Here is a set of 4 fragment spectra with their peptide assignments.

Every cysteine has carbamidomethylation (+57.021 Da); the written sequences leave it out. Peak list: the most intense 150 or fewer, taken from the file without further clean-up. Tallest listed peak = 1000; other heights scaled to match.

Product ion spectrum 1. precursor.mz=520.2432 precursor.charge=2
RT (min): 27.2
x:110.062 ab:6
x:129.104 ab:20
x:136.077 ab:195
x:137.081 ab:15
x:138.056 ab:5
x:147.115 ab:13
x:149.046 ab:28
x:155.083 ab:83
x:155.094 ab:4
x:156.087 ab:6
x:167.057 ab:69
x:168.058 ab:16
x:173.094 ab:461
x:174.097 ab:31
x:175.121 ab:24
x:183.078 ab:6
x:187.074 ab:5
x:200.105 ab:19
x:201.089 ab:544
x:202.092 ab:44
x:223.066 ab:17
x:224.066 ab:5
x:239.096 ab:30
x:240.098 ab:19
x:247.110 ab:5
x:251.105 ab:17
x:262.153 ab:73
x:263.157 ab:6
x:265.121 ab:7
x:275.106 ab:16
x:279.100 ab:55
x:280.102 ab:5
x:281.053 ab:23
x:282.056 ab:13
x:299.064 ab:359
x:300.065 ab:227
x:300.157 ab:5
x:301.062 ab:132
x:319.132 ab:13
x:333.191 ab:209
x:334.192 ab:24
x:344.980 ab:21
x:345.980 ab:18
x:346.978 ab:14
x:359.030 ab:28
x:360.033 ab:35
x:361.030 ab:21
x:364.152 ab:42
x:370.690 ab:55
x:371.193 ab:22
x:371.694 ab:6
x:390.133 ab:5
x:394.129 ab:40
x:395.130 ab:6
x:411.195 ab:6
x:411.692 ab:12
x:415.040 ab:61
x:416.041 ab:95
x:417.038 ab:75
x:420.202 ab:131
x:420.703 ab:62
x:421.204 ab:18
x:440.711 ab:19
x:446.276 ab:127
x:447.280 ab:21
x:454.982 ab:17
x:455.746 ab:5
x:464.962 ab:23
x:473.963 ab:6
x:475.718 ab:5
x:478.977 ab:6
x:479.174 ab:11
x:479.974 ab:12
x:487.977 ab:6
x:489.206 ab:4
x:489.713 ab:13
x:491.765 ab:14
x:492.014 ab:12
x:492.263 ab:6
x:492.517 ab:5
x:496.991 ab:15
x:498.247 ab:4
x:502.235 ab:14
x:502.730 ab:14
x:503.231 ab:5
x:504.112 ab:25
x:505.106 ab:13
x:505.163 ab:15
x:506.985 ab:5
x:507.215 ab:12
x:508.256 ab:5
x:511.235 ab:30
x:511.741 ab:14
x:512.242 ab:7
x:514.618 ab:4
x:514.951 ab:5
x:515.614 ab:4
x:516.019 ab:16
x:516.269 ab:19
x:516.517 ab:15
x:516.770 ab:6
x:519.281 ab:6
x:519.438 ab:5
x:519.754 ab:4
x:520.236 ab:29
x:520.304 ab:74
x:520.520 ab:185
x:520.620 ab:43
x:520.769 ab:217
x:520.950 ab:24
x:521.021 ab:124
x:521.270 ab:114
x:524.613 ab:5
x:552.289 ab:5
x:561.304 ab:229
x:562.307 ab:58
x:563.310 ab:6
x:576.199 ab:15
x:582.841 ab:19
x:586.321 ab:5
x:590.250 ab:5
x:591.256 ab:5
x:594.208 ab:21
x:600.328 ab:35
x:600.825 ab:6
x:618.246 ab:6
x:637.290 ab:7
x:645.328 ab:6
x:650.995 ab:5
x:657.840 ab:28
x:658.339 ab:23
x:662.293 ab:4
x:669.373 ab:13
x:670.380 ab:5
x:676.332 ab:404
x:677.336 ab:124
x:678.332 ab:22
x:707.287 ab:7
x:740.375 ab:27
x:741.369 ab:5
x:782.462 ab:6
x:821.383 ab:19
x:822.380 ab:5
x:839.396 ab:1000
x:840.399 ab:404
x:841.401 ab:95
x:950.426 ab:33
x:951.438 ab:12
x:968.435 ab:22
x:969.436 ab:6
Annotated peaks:
  175.121 y1
  262.153 y2
  333.191 y3
  446.276 y4
  561.304 y5
  676.332 y6
  839.396 y7
  420.202 y7(2+)
  968.435 y8
  201.089 b2
  364.152 b3
  594.208 b5
  707.287 b6
  821.383 y7-H2O
  411.195 y7-H2O(2+)
  411.692 y7-NH3(2+)
  950.426 y8-H2O
  475.718 y8-H2O(2+)
  183.078 b2-H2O
  576.199 b5-H2O
  173.094 a2
  511.235 prec-H2O(2+)
  251.105 int(YD-CO)
  279.100 int(YD)
  300.157 int(DIA)
  394.129 int(YDD)
  507.215 int(YDDI)
  136.077 Imm-Y
  137.081 Imm-Y 13C
  174.097 a2 13C
  202.092 b2 13C
  263.157 y2 13C
  280.102 int(YD) 13C
  334.192 y3 13C
  395.130 int(YDD) 13C
  420.703 y7(2+) 13C
  421.204 y7(2+) 13C2
  447.280 y4 13C
  511.741 prec-H2O(2+) 13C
  512.242 prec-H2O(2+) 13C2
  562.307 y5 13C
  563.310 y5 13C2
  677.336 y6 13C
  822.380 y7-H2O 13C
  840.399 y7 13C
  841.401 y7 13C2
  969.436 y8 13C
First choice: AQ(deam)YDDIASR, probability 0.99
Calculated monoisotopic mass: 1038.4618 Da
Source protein: Keratin, type II cuticular Hb2 (KRT82, Q9NSB4)
Observed mass: 1038.472 Da

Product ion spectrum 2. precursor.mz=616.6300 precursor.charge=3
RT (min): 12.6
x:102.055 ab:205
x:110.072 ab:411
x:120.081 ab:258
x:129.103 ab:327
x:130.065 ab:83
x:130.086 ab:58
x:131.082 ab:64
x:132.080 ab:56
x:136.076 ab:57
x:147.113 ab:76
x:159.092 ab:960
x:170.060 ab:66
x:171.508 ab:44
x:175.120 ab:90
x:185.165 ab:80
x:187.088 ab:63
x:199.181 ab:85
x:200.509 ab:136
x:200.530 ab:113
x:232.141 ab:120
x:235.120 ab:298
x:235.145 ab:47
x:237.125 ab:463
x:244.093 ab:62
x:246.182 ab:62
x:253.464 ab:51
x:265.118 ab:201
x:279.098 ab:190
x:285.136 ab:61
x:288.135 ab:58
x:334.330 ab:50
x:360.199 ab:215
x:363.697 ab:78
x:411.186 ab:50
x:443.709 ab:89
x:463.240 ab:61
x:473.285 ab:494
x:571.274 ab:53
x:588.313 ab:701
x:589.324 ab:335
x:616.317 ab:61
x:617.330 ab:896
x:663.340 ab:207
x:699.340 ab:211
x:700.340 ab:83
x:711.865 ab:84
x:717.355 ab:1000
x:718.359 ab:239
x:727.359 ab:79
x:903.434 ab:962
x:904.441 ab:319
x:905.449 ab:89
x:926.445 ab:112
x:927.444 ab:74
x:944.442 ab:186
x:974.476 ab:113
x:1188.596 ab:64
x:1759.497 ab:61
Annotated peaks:
  175.120 y1
  232.141 y2
  360.199 y3
  473.285 y4
  588.313 y5
  717.355 y6
  903.434 y7
  974.476 y8
  699.340 y6-H2O
  443.709 y7-NH3(2+)
  120.081 b2-H2O(2+)
  926.445 b8-H2O
  244.093 int(NE)
  102.055 Imm-E
  159.092 Imm-W
  700.340 y6-H2O 13C
  718.359 y6 13C
  904.441 y7 13C
  905.449 y7 13C2
  927.444 b8-H2O 13C
First choice: QKMELNEAWEDLQGR isolated at M+1, probability 0.90
Calculated monoisotopic mass: 1845.8679 Da
Source protein: Spectrin alpha chain, erythrocytic 1 (SPTA1, P02549)
Observed mass: 1846.868 Da (M+1 peak)

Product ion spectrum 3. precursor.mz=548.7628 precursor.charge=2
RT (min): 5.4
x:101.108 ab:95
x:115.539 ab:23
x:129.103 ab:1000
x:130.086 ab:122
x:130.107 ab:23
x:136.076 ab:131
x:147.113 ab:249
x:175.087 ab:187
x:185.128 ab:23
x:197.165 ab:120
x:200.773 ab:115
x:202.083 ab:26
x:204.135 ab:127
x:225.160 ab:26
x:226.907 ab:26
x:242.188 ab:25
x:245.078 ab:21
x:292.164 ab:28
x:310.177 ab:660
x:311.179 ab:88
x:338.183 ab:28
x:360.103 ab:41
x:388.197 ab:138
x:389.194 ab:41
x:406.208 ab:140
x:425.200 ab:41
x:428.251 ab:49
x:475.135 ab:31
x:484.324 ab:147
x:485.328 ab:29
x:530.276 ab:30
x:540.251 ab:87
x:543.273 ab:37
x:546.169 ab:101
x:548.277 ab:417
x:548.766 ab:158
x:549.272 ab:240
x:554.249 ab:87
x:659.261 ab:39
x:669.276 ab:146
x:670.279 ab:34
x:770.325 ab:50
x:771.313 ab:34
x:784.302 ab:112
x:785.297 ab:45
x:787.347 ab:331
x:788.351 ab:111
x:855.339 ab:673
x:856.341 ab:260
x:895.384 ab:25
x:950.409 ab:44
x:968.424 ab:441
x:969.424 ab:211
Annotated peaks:
  147.113 y1
  310.177 y2
  425.200 y3
  554.249 y4
  669.276 y5
  784.302 y6
  855.339 y7
  968.424 y8
  242.188 b2
  428.251 b4
  543.273 b5
  787.347 b7
  950.409 b8
  129.103 y1-H2O
  130.086 y1-NH3
  292.164 y2-H2O
  225.160 b2-NH3
  770.325 b7-NH3
  101.108 a1
  540.251 prec-NH3(2+)
  548.766 prec(2+)
  185.128 int(LA)
  245.078 int(DE)
  360.103 int(DDE)
  475.135 int(DDED)
  136.076 Imm-Y
  130.107 y1-H2O 13C
  311.179 y2 13C
  670.279 y5 13C
  788.351 b7 13C
  856.341 y7 13C
  969.424 y8 13C
First choice: KLADDEDYK, probability 0.99
Calculated monoisotopic mass: 1095.5084 Da
Source protein: Spectrin alpha chain, erythrocytic 1 (SPTA1, P02549)
Observed mass: 1095.511 Da

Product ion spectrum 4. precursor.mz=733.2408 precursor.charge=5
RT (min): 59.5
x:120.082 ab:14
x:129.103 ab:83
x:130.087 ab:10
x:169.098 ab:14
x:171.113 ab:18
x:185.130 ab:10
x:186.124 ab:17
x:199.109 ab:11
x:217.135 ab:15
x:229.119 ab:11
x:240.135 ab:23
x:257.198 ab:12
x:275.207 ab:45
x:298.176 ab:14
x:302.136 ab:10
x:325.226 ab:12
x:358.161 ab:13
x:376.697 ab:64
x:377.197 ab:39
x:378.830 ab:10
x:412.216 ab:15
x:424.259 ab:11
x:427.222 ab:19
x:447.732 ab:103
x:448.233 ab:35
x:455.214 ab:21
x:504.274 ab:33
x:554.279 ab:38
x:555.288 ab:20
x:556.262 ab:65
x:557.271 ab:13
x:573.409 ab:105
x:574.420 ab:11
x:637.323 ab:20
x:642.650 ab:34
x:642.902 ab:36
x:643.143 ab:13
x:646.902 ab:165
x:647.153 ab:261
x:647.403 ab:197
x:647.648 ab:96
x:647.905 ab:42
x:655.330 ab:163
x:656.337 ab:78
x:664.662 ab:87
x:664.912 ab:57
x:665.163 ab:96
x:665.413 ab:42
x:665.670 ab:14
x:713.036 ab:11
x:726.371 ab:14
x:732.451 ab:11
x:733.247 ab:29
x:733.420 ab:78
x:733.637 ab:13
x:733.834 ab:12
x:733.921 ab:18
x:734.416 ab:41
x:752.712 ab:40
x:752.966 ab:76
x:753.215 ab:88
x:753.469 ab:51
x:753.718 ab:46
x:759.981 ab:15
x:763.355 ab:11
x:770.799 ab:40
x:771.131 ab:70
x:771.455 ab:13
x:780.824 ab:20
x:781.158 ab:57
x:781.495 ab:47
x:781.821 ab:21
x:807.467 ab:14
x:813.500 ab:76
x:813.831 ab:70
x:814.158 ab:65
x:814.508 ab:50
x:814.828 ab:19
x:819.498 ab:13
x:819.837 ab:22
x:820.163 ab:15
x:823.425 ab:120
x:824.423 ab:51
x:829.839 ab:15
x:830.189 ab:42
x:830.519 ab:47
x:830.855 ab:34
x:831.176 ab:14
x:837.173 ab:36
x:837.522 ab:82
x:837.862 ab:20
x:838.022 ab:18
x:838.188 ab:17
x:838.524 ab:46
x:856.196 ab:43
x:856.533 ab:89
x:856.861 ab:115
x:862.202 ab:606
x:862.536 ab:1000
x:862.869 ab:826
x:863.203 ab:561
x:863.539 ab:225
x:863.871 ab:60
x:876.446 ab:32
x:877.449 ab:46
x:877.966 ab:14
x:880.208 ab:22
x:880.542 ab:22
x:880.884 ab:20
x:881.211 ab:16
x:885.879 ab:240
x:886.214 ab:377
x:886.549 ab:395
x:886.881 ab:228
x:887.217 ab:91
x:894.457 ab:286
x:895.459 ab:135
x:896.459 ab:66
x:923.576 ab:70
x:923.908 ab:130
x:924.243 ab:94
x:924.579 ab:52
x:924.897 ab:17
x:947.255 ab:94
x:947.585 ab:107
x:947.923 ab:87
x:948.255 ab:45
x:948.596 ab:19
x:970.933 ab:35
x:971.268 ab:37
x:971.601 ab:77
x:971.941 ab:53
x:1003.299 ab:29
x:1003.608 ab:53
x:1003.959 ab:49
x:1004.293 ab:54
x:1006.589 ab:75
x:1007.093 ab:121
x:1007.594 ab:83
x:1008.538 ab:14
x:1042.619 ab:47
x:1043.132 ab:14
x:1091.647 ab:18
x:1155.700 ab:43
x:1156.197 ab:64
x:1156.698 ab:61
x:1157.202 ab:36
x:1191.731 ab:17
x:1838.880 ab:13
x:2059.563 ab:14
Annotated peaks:
  275.207 y2
  573.409 y5
  837.522 y15(2+)
  780.824 y21(3+)
  829.839 y22(3+)
  862.202 y23(3+)
  885.879 y24(3+)
  923.576 y25(3+)
  947.255 y26(3+)
  970.933 y27(3+)
  1003.299 y28(3+)
  199.109 b2
  298.176 b3
  427.222 b4
  556.262 b5
  655.330 b6
  823.425 b8
  894.457 b9
  129.103 y1-H2O
  130.087 y1-NH3
  257.198 y2-H2O
  637.323 b6-H2O
  876.446 b9-H2O
  171.113 a2
  169.098 int(PA)
  185.130 int(AI)
  186.124 int(GK)
  229.119 int(VE)
  240.135 int(PAA)
  358.161 int(VEE)
  424.259 int(PAAIA)
  455.214 int(PVEE)
  554.279 int(PVEEV)
  120.082 Imm-F
  555.288 int(PVEEV) 13C
  656.337 b6 13C
  824.423 b8 13C
  838.022 y15(2+) 13C
  862.536 y23(3+) 13C
  862.869 y23(3+) 13C2
  863.203 y23(3+) 13C3
  886.214 y24(3+) 13C
  886.549 y24(3+) 13C2
  886.881 y24(3+) 13C3
  895.459 b9 13C
  896.459 b9 13C2
  923.908 y25(3+) 13C
  924.243 y25(3+) 13C2
  924.579 y25(3+) 13C3
  947.585 y26(3+) 13C
  947.923 y26(3+) 13C2
  948.255 y26(3+) 13C3
  971.268 y27(3+) 13C
  971.601 y27(3+) 13C2
  971.941 y27(3+) 13C3
First choice: TPVEEVPAAIAPFQGRVLIGVGKLLRVYDLGKKK, probability 0.90
Calculated monoisotopic mass: 3661.1447 Da
Source protein: Splicing factor 3B subunit 3 (SF3B3, Q15393)
Observed mass: 3661.168 Da

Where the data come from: This one is from Homo sapiens. The sample was digested using trypsin. Fragmentation by HCD.